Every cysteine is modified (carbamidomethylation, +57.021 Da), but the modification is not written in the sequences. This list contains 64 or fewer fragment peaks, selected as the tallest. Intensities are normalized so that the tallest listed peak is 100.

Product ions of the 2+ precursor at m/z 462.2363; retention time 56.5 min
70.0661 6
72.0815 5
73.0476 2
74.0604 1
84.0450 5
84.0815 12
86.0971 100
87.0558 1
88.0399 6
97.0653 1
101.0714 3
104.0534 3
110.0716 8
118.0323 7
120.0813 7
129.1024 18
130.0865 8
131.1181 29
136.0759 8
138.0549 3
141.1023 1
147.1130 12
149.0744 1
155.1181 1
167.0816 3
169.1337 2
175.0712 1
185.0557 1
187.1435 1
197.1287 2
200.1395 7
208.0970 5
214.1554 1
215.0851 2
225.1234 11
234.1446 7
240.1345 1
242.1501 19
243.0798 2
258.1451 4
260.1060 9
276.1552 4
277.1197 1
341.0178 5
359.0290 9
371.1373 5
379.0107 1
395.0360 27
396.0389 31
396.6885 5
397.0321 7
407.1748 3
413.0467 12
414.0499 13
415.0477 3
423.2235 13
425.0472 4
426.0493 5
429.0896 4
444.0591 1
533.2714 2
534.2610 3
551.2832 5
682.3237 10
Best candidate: LQMQFEK [99%]
Modified residues: none
Monoisotopic mass: 922.4582 Da
Explained intensity: 51%
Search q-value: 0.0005
Measured neutral mass: 922.458 Da
Residues whose order the peaks leave open: L1-Q2
Peak assignments: y_1 (147.1130); y_2 (276.1552); y_3 (423.2235); y_4 (551.2832); y_5 (682.3237); b_2 (242.1501); y_1-H2O (129.1024); y_1-NH3 (130.0865); y_2-H2O (258.1451); y_4-H2O (533.2714); y_4-NH3 (534.2610); y_6-H2O^2 (396.6885); b_2-NH3 (225.1234); a_2 (214.1554); internal-QM (260.1060); internal-FE (277.1197); internal-MQF (407.1748); imm E-H2O (84.0450); imm K-NH3 (84.0815); imm L/I (86.0971); imm Q (101.0714); imm M (104.0534); imm F (120.0813)

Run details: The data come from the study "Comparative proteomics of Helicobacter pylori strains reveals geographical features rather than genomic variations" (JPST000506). Recorded for this sample: organism: Helicobacter pylori. The digesting enzyme was trypsin.